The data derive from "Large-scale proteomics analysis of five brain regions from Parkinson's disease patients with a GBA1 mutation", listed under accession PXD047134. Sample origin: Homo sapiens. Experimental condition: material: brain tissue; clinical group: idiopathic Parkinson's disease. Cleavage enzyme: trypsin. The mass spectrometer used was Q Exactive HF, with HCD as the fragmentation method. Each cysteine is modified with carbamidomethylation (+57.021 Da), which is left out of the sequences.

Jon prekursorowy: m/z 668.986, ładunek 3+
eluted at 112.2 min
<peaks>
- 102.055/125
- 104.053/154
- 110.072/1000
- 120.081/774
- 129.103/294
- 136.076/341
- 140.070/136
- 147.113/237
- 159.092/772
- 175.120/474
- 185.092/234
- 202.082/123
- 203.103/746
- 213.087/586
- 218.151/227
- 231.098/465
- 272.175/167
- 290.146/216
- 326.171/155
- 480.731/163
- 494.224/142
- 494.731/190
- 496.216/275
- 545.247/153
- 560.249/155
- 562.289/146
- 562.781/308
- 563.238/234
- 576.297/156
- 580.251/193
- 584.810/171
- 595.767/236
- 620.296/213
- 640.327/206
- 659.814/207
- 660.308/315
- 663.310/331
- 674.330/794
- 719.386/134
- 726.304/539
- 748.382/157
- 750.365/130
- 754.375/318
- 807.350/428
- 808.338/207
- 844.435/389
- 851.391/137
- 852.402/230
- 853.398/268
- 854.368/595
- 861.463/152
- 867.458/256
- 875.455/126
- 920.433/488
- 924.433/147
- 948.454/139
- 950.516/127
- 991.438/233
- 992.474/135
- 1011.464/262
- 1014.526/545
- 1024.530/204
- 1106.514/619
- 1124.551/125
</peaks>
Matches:
  RPELEEIFHQYSGEDR - near certain
Mods: none | Molecular formula: C87H129N25O30 | Monoisotopic mass: 2003.9337 Da | Explained intensity: 34% | Cleavages seen: 8 of 15 | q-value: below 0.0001 | Source protein: 1-phosphatidylinositol 4,5-bisphosphate phosphodiesterase delta-3 (PLCD3, Q8N3E9) | Location: 253-268 | Species: Homo sapiens | Order not fixed by the main ion series: R1-E6, S12-E14
Marked peaks: 175.120 (y1), 290.146 (y2), 563.238 (y5), 726.304 (y6), 854.368 (y7), 496.216 (y8++), 754.375 (b6), 867.458 (b7), 1014.526 (b8), 576.297 (b9++), 640.327 (b10++), 663.310 (precursor-NH3+++), 102.055 (imm. E), 110.072 (imm. H), 120.081 (imm. F), 136.076 (imm. Y)